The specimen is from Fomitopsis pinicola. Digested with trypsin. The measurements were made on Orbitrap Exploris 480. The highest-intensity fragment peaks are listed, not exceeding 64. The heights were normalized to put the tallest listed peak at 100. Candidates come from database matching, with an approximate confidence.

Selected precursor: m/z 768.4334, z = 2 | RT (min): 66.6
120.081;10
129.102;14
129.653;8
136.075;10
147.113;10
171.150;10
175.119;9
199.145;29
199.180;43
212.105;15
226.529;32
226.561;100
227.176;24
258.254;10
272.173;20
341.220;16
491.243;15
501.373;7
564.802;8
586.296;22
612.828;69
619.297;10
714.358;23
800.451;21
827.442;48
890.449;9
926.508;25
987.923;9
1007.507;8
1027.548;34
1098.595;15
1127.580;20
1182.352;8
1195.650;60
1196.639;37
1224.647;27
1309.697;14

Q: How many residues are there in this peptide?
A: A total of 14 residues.

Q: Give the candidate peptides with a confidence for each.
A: LINPATVLQGQEPR (0.99)

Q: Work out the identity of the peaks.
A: 175.119 is y1, 199.180 is a2, 212.105 is int. NP, 227.176 is b2, 272.173 is y2, 341.220 is b3, 586.296 is y5, 714.358 is y6, 827.442 is y7, 926.508 is y8, 1027.548 is y9, 1098.595 is y10, 1195.650 is y11, 1309.697 is y12

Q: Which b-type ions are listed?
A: b2 and b3.

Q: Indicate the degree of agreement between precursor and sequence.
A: Referenced to the computed m/z of 768.4306, the error is +3.6 ppm.

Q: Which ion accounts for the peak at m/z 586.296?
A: That peak, m/z 586.296, is y5: the last 5 residues (GQEPR), charge 1+.

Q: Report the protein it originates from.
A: Mov34-domain-containing protein (DAEQUDRAFT_761153, A0A165U1Z1, Daedalea quercina), residues 161 to 174 (other genes whose proteins hold it: 1).